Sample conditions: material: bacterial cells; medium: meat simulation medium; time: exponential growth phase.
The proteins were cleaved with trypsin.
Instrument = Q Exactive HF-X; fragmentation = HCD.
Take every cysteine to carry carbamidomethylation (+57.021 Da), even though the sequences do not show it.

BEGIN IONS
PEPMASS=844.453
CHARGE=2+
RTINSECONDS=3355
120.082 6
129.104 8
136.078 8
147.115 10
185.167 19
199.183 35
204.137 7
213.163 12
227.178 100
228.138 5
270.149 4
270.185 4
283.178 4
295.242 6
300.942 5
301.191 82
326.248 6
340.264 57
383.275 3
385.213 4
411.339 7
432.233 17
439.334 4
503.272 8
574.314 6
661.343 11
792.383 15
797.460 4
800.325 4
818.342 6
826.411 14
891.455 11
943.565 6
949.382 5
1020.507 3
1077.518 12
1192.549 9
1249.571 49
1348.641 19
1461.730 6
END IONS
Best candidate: no peptide assigned
Neutral mass: 1686.891 Da